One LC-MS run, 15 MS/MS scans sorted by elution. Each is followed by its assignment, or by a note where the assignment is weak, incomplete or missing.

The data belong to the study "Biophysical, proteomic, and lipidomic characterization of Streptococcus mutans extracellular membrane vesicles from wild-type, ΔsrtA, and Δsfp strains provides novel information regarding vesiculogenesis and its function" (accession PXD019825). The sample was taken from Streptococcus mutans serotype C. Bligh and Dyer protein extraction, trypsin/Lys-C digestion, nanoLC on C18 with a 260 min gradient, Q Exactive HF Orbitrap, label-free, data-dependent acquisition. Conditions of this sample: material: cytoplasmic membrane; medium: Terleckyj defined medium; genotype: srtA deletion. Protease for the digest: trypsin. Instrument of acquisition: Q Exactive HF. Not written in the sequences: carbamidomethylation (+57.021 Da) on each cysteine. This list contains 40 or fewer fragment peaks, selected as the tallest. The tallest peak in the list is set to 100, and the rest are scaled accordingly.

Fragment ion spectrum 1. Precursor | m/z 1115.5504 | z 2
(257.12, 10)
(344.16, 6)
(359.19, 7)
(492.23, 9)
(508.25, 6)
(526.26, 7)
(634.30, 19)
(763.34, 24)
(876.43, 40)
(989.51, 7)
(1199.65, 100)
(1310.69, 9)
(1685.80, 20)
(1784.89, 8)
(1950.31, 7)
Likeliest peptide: AGQSTVDDQQPLIIEAADETK at M+1
Match probability: 99%
Peak annotations: 492.23 y4 | 634.30 y6 | 763.34 y7 | 876.43 y8 | 989.51 y9 | 1199.65 y11 | 1685.80 y15 | 1784.89 y16 | 257.12 b3 | 344.16 b4 | 359.19 y3-H2O | 1310.69 y12-NH3 | 526.26 b6-H2O

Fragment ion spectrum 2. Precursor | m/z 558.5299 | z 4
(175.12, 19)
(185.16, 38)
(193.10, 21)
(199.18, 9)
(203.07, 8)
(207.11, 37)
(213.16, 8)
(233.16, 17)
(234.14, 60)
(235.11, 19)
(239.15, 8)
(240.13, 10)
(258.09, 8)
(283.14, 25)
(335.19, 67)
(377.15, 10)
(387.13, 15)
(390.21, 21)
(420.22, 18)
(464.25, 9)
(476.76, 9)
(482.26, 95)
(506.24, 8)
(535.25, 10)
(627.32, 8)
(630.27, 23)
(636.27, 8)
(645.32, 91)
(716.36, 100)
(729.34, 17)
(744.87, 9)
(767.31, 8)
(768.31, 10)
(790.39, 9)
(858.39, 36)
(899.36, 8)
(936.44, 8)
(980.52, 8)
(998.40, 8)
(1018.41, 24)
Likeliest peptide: KQYN[Deamidated]GKFILSDGYAYFTSK
Match probability: 95%
Peak annotations: 234.14 y2 | 335.19 y3 | 482.26 y4 | 645.32 y5 | 716.36 y6 | 936.44 y8 | 420.22 b3 | 535.25 b4 | 980.52 b8 | 464.25 y4-H2O | 627.32 y5-H2O | 239.15 b2-H2O | 240.13 b2-NH3 | 203.07 int. SD | 207.11 int. YA-CO | 235.11 int. YA

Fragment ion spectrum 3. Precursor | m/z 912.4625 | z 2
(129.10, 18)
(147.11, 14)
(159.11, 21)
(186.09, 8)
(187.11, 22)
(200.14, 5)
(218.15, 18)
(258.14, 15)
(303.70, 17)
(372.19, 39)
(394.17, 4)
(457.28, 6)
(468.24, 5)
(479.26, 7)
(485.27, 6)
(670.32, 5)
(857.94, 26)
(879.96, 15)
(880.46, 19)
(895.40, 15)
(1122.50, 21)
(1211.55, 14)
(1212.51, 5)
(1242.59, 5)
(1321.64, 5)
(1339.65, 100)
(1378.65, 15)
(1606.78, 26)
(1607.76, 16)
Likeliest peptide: SVANIPFVTPSQDLDAK with a sodium ion in place of a proton (+21.982 Da) (unlocalised)
Match probability: 90%
Peak annotations: 147.11 y1 | 218.15 y2 | 895.40 y8 | 1242.59 y11 | 1339.65 y12 | 670.32 y12++ | 187.11 b2 | 258.14 b3 | 372.19 b4 | 485.27 b5 | 1378.65 b13 | 1606.78 b15 | 129.10 y1-H2O | 200.14 y2-H2O | 1321.64 y12-H2O | 468.24 b5-NH3 | 159.11 a2 | 457.28 a5 | 186.09 int. AN

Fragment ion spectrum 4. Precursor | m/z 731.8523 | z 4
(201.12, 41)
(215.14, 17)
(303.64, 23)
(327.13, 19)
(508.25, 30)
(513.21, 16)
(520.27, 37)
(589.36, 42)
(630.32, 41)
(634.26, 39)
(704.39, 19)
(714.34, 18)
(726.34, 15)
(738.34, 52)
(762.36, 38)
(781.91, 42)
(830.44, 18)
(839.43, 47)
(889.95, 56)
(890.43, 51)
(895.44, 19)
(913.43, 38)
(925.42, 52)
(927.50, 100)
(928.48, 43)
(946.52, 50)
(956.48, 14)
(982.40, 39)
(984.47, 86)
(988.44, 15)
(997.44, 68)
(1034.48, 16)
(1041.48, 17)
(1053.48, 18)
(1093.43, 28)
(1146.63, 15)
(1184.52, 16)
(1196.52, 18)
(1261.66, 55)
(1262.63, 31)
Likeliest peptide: LPEKTYYEKN[Deamidated]AISYLQDETETMTR
Match probability: 30%
Also possible: LPEKTYYEKNAISYLQ[Deamidated]DETETMTR, probability 10%; LPEKTYYEKNAISYLQDETETMTR at M+1, probability 10%
The extra dalton could be deamidation or an isotope peak.
Peak annotations (top candidate): 508.25 y4 | 738.34 y6 | 982.40 y8 | 1093.43 y9-NH3

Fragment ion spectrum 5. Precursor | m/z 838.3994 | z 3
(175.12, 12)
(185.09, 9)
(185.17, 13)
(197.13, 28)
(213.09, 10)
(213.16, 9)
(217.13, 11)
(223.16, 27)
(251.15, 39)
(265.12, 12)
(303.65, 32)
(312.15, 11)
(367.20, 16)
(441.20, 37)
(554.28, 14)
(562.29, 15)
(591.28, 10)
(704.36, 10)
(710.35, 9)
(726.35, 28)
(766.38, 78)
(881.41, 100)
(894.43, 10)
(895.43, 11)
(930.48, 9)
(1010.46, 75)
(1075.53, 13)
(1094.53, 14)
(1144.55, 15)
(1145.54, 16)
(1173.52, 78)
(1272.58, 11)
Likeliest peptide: DPVEIKEADFPVYEN[Deamidated]GFSQATR
Match probability: 99%
Peak annotations: 175.12 y1 | 562.29 y5 | 766.38 y7 | 881.41 y8 | 1010.46 y9 | 1173.52 y10 | 1272.58 y11 | 213.09 b2 | 312.15 b3 | 441.20 b4 | 554.28 b5 | 1144.55 b10 | 185.09 a2 | 197.13 int. PV

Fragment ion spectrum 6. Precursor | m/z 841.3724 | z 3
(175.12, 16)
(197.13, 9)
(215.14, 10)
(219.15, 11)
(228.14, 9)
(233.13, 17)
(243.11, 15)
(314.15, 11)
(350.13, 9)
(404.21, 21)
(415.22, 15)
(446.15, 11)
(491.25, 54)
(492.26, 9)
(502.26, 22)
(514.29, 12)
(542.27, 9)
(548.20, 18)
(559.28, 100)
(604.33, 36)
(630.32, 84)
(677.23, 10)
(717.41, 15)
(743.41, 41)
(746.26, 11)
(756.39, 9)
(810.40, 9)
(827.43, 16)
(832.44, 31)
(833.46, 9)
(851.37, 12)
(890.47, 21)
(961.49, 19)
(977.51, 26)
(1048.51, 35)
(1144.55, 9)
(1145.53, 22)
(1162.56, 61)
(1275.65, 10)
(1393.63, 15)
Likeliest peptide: FVQDN[Deamidated]YTPYDGDESFLAGPTER
Match probability: 50%
Also possible: FVQDNYTPYDGDESFLAGPTER at M+1, probability 20%; FVQ[Deamidated]DNYTPYDGDESFLAGPTER, probability 15%
Peak annotations (top candidate): 175.12 y1 | 502.26 y4 | 559.28 y5 | 630.32 y6 | 743.41 y7 | 890.47 y8 | 977.51 y9 | 1393.63 y13 | 851.37 b7-H2O | 219.15 a2 | 228.14 int. VQ | 548.20 int. PYDGD

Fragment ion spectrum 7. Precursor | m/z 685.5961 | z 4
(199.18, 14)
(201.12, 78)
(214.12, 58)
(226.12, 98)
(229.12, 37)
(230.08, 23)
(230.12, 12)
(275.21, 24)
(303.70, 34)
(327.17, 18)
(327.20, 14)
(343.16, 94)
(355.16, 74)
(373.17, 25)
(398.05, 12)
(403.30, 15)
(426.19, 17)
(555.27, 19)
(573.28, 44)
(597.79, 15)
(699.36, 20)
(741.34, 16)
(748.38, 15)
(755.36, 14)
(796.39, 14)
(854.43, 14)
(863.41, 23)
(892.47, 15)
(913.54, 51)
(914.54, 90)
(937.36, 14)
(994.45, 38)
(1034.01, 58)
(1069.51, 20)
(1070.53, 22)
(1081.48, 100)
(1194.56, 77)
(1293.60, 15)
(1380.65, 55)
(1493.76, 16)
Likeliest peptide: SIGSVEVPQEAFLSVLSMDDDDKKK at M+2
Match probability: 80%
Also possible: SIGSVEVPQ[Deamidated]EAFLSVLSMDDDDKKK at M+1, probability 5%
The extra dalton could be deamidation or an isotope peak.
Peak annotations (top candidate): 275.21 y2 | 403.30 y3 | 748.38 y6 | 863.41 y7 | 994.45 y8 | 1081.48 y9 | 1194.56 y10 | 597.79 y10++ | 1380.65 y12 | 1493.76 y13 | 201.12 b2 | 327.17 b4-H2O | 555.27 b6-H2O | 355.16 int. PQE | 373.17 int. GSVE

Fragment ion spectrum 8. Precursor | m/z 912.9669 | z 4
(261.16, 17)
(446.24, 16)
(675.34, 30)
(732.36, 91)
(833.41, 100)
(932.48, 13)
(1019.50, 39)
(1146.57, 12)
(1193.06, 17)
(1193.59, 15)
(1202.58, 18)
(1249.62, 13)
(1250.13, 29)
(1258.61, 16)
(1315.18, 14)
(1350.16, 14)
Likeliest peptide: KETPFALAGTEGWTLN[Deamidated]GYHQLSLISVTGSANAANK at M+1
Match probability: 50%
Also possible: KETPFALAGTEGWTLNGYHQLSLISVTGSANAANK at M+2, probability 5%
The extra dalton could be deamidation or an isotope peak.
Peak annotations (top candidate): 261.16 y2 | 675.34 y7 | 732.36 y8 | 833.41 y9 | 932.48 y10 | 1019.50 y11 | 1258.61 b23++ | 1249.62 b23-H2O++ | 1350.16 b25-NH3++

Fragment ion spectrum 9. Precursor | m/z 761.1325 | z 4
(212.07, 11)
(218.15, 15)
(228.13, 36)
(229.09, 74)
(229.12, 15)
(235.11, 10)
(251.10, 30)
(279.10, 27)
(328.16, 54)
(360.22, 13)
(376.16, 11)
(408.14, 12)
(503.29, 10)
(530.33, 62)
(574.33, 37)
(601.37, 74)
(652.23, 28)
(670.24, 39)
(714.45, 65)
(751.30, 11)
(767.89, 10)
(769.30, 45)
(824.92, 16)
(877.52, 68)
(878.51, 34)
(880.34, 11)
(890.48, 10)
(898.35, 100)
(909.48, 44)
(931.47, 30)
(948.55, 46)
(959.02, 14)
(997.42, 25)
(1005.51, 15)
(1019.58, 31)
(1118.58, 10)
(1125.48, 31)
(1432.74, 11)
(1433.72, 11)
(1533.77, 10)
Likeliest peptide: HDGDTGSVEVQVAVLTWEIN[Deamidated]HLNEHIK
Match probability: 70%
Also possible: HDGDTGSVEVQVAVLTWEINHLN[Deamidated]EHIK, probability 15%
Positional isomers that this scan does not fully resolve.
Peak annotations (top candidate): 890.48 y7 | 1005.51 y8 | 1118.58 y9 | 1433.72 y11 | 767.89 y12++ | 909.48 y15++ | 959.02 y16++ | 670.24 b7 | 769.30 b8 | 898.35 b9 | 997.42 b10 | 1125.48 b11 | 652.23 b7-H2O | 751.30 b8-H2O | 376.16 b8-H2O++ | 880.34 b9-H2O

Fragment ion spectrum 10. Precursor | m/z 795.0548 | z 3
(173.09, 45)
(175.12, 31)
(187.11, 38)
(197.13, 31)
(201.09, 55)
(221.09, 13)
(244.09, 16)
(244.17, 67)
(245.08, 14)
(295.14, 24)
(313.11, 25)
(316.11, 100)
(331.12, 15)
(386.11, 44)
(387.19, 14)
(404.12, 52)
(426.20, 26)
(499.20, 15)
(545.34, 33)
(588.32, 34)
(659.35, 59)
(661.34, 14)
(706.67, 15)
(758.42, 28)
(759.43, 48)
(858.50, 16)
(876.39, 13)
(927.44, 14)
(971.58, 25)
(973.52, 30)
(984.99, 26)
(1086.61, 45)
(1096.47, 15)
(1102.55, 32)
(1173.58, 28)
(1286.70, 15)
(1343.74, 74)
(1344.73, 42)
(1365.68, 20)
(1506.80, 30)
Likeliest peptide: ENCIYPVYGLAENTVAACLPK at M+1
Match probability: 99%
Peak annotations: 244.17 y2 | 588.32 y5 | 659.35 y6 | 758.42 y7 | 973.52 y9 | 1102.55 y10 | 1173.58 y11 | 244.09 b2 | 404.12 b3 | 876.39 b7 | 1096.47 b9 | 386.11 b3-H2O | 499.20 b4-H2O

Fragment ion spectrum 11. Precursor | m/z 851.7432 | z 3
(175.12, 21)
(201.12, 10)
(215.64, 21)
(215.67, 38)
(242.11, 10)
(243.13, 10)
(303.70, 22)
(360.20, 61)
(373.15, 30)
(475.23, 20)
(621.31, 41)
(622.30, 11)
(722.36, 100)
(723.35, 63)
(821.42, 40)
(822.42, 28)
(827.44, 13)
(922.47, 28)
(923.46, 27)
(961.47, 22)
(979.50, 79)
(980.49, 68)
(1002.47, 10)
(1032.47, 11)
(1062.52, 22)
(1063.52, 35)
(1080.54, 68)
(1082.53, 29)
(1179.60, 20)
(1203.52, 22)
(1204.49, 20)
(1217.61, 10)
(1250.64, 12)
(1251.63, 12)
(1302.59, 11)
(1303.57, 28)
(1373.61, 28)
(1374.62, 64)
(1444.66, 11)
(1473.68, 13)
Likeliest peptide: GEWFLFDHN[Deamidated]GVAVTGTVTFNGQR
Match probability: 85%
Peak annotations: 175.12 y1 | 360.20 y3 | 621.31 y5 | 722.36 y6 | 821.42 y7 | 922.47 y8 | 979.50 y9 | 1080.54 y10 | 1179.60 y11 | 1250.64 y12 | 373.15 b3 | 1032.47 b8 | 1204.49 b10 | 1303.57 b11 | 1374.62 b12 | 1473.68 b13 | 961.47 y9-H2O | 1062.52 y10-H2O | 1063.52 y10-NH3 | 1082.53 y20-NH3++ | 201.12 int. VT

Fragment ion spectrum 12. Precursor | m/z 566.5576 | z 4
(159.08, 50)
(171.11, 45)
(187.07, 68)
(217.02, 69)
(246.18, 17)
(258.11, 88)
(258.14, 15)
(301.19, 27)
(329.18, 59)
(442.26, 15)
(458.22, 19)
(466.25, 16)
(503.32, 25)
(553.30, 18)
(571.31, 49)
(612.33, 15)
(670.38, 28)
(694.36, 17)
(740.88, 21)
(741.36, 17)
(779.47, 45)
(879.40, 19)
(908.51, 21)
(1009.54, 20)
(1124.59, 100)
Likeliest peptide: no reliable match

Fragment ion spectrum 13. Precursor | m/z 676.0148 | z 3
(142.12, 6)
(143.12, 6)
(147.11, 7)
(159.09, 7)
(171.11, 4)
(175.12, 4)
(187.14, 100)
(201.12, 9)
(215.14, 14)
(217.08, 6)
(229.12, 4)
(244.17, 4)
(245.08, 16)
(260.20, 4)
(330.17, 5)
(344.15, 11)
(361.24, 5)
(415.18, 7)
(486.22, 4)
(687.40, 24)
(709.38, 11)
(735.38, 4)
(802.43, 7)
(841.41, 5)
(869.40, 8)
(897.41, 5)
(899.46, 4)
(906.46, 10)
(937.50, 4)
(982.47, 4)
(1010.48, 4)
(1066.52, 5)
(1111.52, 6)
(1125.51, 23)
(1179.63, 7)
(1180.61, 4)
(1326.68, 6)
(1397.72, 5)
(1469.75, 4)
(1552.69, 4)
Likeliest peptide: TIDEVAAFLEIDPTQTIK and a sodium ion in place of a proton (+21.982 Da), position not fixed by the fragments
Match probability: 90%
Peak annotations: 147.11 y1 | 260.20 y2 | 361.24 y3 | 687.40 y6 | 802.43 y7 | 1066.52 y9 | 1179.63 y10 | 1326.68 y11 | 1397.72 y12 | 906.46 y16++ | 215.14 b2 | 330.17 b3 | 1111.52 b10 | 187.14 a2 | 143.12 int. VA-CO | 171.11 int. VA | 201.12 int. ID-CO | 217.08 int. DE-CO | 229.12 int. ID | 245.08 int. DE | 344.15 int. DEV | 415.18 int. DEVA

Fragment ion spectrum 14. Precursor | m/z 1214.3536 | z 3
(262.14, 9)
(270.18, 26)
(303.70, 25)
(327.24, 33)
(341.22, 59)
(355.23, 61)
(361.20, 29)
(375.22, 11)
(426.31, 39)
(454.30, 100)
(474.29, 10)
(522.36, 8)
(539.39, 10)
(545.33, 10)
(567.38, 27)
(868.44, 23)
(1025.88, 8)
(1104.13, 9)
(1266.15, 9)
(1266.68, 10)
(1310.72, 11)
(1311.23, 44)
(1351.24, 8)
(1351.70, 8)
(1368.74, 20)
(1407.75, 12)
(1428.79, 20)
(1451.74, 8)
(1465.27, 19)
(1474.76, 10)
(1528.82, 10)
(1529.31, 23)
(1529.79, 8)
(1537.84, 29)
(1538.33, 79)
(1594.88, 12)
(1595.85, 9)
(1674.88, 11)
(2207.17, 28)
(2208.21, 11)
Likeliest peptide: AIGLVIPELN[Deamidated]GKLDGAAQRVPVPTGSVTELVAVLDK
Match probability: 80%
Also possible: AIGLVIPELNGKLDGAAQ[Deamidated]RVPVPTGSVTELVAVLDK, probability 5%
Positional isomers that this scan does not fully resolve.
Peak annotations (top candidate): 262.14 y2 | 375.22 y3 | 474.29 y4 | 545.33 y5 | 1428.79 y14 | 1104.13 y22++ | 1537.84 y30++ | 355.23 b4 | 454.30 b5 | 567.38 b6 | 1528.82 y30-H2O++ | 327.24 a4 | 426.31 a5 | 270.18 int. GLV | 1529.31 y30-H2O++ 13C | 1538.33 y30++ 13C

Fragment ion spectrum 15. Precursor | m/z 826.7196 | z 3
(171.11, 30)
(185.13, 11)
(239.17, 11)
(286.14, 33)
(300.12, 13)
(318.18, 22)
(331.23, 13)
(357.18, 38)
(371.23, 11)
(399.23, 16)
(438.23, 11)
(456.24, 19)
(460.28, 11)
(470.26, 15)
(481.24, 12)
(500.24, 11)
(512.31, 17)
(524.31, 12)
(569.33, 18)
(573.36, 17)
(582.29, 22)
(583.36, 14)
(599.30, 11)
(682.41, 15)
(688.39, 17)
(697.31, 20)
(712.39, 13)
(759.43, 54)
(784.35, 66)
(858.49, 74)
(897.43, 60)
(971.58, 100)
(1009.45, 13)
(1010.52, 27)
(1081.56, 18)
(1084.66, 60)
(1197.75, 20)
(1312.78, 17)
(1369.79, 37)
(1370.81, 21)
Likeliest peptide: LN[Deamidated]QMSTFWTESAAILSDTYNGK
Match probability: 75%
Also possible: LNQ[Deamidated]MSTFWTESAAILSDTYNGK, probability 15%
Positional isomers that this scan does not fully resolve.
Peak annotations (top candidate): 318.18 y3 | 481.24 y4 | 582.29 y5 | 697.31 y6 | 784.35 y7 | 897.43 y8 | 1010.52 y9 | 1081.56 y10 | 357.18 b3 | 1009.45 b8